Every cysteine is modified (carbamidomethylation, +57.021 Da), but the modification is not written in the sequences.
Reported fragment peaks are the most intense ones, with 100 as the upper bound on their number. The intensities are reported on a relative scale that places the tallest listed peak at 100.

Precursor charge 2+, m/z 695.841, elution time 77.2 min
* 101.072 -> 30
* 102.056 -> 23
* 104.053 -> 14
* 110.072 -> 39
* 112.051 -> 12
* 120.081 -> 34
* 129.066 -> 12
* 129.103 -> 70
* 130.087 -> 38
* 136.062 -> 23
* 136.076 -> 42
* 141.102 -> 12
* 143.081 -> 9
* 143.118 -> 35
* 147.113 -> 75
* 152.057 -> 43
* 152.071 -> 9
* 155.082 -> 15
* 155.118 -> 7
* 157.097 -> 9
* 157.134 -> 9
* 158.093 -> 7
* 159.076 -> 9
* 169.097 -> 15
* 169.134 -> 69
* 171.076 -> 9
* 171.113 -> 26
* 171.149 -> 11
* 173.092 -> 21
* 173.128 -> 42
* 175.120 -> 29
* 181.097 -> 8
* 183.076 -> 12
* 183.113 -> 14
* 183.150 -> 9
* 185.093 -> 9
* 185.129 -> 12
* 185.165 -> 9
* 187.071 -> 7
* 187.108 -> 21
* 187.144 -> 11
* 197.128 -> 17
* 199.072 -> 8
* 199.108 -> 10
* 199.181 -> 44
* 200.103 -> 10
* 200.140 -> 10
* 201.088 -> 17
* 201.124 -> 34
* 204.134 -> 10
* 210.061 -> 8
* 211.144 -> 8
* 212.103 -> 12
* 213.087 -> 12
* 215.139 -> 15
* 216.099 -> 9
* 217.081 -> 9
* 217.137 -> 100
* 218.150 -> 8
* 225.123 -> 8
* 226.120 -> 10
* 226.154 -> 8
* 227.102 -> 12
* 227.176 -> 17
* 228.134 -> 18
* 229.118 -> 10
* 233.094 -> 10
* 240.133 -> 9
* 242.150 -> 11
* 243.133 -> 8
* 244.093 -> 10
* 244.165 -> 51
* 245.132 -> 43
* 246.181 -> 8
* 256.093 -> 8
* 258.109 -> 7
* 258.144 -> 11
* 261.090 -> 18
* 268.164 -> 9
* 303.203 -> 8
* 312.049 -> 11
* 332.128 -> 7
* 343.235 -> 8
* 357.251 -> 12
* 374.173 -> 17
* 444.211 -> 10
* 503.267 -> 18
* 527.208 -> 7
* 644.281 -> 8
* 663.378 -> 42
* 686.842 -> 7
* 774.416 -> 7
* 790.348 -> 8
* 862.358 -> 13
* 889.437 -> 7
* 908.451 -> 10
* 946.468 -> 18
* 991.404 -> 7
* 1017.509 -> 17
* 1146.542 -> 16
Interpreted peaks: 102.056 is immonium E | 104.053 is immonium M | 129.103 is y1-H2O | 130.087 is y1-NH3 | 147.113 is y1 | 217.137 is a2 | 226.154 is y2-H2O | 244.093 is internal AGD | 244.165 is y2 | 245.132 is b2 | 258.109 is internal EAG | 332.128 is internal MEA | 343.235 is y3 | 374.173 is b3 | 503.267 is y4 | 686.842 is p-H2O++ | 774.416 is y7 | 889.437 is y8 | 946.468 is y9 | 1017.509 is y10 | 1146.542 is y11
Best match: IMEAGDTAVCVPK, 0.99
Mods: only the fixed ones
Elemental formula: C58H99N15O20S2
Backbone bonds with an ion: 9 of 12
Protein: tRNA (cytosine(34)-C(5))-methyltransferase (nsun-2, Q9BL15)
Residues: 99-111
Organism: Caenorhabditis elegans
Precursor neutral mass: 1389.667 Da
Order not shown by the fragments: I1-M2, T7-V9

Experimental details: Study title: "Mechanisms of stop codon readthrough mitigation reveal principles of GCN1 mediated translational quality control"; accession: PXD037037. Species listed for the study: Caenorhabditis elegans and Homo sapiens. For digestion, trypsin was used. The peptide ions were fragmented by HCD; the mass spectrometer was Q Exactive HF.